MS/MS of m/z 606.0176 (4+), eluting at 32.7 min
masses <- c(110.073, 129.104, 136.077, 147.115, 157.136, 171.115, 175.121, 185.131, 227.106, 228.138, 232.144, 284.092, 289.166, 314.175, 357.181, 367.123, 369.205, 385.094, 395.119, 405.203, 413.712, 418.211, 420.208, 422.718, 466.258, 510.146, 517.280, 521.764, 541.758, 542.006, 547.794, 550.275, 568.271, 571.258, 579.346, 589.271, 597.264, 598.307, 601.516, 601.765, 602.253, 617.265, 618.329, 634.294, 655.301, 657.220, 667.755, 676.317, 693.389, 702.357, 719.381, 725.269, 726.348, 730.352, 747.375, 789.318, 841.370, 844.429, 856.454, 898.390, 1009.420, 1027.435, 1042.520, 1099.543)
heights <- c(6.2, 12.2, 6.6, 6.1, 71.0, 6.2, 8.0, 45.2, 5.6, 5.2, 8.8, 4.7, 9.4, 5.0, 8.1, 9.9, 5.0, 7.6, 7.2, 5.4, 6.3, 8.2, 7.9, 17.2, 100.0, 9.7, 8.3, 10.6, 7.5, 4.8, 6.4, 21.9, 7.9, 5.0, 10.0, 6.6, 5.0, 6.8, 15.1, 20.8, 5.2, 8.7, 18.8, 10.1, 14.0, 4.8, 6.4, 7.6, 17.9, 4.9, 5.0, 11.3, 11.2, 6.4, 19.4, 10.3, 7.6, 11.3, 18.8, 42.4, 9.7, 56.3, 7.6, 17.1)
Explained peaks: 175.121: y1+ | 289.166: y2+ | 418.211: y3+ | 517.280: y4+ | 618.329: y5+ | 747.375: y6+ | 844.429: y7+ | 422.718: y7++ | 676.317: y16+++ | 541.758: y17++++ | 395.119: b4+ | 510.146: b5+ | 657.220: b6+ | 667.755: b11++ | 725.269: b12++ | 789.318: b13++ | 730.352: y6-NH3+ | 413.712: y7-H2O++ | 367.123: a4+ | 601.516: prec-H2O++++ | 601.765: prec-NH3++++ | 110.073: immonium H | 136.077: immonium Y | 542.006: y17++++ isotope
Sequence: C[+39.9949]GGHDFYQRDDDKPETVENR
Est. probability: 0.70

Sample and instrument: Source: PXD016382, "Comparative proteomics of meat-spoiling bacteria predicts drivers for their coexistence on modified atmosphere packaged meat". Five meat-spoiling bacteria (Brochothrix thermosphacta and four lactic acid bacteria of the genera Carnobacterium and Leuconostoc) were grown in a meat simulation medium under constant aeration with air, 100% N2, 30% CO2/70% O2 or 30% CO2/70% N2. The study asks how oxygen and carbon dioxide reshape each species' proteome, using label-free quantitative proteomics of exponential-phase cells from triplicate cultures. Experimental condition: material: bacterial cells; medium: meat simulation medium; time: exponential growth phase. Proteolytic enzyme: trypsin. The spectra come from Q Exactive HF-X, and fragmentation was by HCD.